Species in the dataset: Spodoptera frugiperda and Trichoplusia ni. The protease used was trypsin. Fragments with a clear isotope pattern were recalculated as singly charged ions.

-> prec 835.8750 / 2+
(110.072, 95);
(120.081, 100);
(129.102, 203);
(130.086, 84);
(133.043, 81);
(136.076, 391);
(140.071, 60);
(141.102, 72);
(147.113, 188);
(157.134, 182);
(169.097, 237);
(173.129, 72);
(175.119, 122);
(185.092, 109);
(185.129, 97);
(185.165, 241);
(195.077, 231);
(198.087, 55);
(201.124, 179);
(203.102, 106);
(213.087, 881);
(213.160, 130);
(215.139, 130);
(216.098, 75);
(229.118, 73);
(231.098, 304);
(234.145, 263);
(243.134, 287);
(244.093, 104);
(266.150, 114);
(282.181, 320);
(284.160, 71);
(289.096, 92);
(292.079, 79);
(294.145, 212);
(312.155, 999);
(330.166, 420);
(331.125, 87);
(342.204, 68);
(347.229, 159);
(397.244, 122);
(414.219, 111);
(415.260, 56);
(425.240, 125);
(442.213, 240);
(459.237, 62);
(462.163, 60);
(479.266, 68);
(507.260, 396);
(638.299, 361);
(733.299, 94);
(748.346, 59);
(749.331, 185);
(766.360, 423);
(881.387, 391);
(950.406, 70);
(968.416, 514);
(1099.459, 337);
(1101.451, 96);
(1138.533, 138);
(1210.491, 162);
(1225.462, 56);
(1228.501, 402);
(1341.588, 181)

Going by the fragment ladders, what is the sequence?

Precursor: m/z 835.8750; charge: 2+; neutral mass: 1669.735 Da.

y-ion series, C-terminus onward, starting at 19.018 (water plus a proton):
y1 147.113: +128.095 = K
y2 234.145: +87.032 = S
y3 347.229: +113.084 = L/I
y4 507.260: +160.031 = C(+57.02)
y5 638.299: +131.039 = M
y6 766.360: +128.061 = Q
y7 881.387: +115.027 = D
y8 968.416: +87.029 = S
y9 1099.459: +131.043 = M
y10 1228.501: +129.042 = E
y11 1341.588: +113.087 = L/I
From the final y ion to the whole peptide (MH+): 329.15 = unidentified residues

For the b series, read from the N-terminus and start from a proton (1.007):
b2 231.098: +230.091 = a gap that may be E + T, or M + V (this step gives no order)
b3 330.166: +99.068 = V

Together the steps give <230.091>VLEMSDQMC(+57.02)LSK, with each open stretch written as its mass. Mass does not tell L from I, so L stands for either.

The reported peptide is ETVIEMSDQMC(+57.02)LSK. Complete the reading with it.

230.091: ET, 230.090 by calculation
The peptide's calculated mass is 1669.736 Da.

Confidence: 0.99
Labelled peaks: 129.102 y1-H2O, 130.086 y1-NH3, 133.043 immonium C(cam), 147.113 y1, 173.129 internal-TV-CO, 185.165 internal-VI-CO, 201.124 internal-TV, 203.102 a2, 213.087 b2-H2O, 213.160 internal-VI, 215.139 internal-IE-CO, 216.098 internal-DQ-CO, 231.098 b2, 234.145 y2, 243.134 internal-IE, 244.093 internal-DQ, 292.079 internal-MC(+57.02), 312.155 b3-H2O, 330.166 b3, 331.125 internal-SDQ, 342.204 internal-VIE, 347.229 y3, 425.240 b4-H2O, 462.163 internal-MSDQ, 507.260 y4, 638.299 y5, 748.346 y6-H2O, 749.331 y6-NH3, 766.360 y6, 881.387 y7, 950.406 y8-H2O, 968.416 y8, 1099.459 y9, 1210.491 y10-H2O, 1228.501 y10, 1341.588 y11